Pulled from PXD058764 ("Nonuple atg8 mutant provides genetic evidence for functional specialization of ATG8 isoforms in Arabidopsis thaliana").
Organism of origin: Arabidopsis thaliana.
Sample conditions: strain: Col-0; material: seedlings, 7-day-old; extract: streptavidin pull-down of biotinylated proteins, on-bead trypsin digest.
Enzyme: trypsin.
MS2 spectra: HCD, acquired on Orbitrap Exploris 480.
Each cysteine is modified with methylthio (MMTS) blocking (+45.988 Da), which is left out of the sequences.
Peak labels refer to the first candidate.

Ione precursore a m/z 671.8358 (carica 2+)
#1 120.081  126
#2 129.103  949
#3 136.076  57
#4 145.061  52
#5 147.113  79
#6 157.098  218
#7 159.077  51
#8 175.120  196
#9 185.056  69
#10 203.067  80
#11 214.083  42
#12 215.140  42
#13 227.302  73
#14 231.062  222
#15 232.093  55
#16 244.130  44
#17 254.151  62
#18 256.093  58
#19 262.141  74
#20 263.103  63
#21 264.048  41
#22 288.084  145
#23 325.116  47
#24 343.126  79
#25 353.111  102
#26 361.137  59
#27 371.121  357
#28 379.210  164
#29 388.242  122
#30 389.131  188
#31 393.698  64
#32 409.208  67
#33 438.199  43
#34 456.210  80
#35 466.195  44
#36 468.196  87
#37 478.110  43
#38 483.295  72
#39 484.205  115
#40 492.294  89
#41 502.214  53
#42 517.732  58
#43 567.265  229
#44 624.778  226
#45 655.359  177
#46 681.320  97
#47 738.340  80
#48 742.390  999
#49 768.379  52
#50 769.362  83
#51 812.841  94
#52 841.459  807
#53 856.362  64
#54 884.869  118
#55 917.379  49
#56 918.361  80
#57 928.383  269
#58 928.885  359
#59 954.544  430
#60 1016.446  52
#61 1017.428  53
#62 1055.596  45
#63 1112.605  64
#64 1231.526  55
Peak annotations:
175.120	y1
379.210	y3
492.294	y4
655.359	y5
742.390	y6
841.459	y7
954.544	y8
1055.596	y9
1112.605	y10
231.062	b2
288.084	b3
389.131	b4
502.214	b5
371.121	b4-H2O
484.205	b5-H2O
203.067	a2
361.137	a4
159.077	int(GT)
215.140	int(TL)
120.081	immonium F
136.076	immonium Y
Proposed sequence: DDGTLVSYIGFR
Confidence in the match: secure
PTMs: none
Share of listed intensity explained: 48%
Precursor neutral mass: 1341.657 Da